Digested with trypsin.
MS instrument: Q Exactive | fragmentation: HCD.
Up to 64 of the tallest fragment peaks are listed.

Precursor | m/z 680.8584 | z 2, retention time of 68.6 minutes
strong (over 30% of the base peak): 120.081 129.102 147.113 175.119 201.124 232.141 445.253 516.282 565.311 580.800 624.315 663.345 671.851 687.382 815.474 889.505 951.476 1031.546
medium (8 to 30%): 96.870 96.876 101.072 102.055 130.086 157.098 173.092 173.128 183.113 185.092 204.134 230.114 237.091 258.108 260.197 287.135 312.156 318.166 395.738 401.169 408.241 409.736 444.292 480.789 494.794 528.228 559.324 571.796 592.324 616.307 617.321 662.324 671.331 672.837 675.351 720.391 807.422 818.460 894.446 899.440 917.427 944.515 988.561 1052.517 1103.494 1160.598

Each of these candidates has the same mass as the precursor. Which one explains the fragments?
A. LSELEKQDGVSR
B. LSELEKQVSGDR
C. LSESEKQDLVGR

Answer: C
Matched b and y ions by option: 7 for A, 7 for B and 15 for C.

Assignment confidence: 0.99
Peaks accounted for: 624.32 (y11++), 671.85 (parent-H2O++), 580.80 (y10++), 687.38 (y6), 129.10 (int(VG-CO)), 175.12 (y1), 516.28 (y9++), 232.14 (y2), 1031.55 (y9), 201.12 (b2), 815.47 (y7), 444.29 (y4), 559.32 (y5), 917.43 (b8), 173.13 (a2), 944.52 (y8), 312.16 (b3-H2O), 101.07 (immonium Q), 102.06 (immonium E), 571.80 (y10-H2O++), 1160.60 (y10), 528.23 (b5-H2O), 157.10 (int(VG)), 183.11 (b2-H2O), 408.24 (y7++)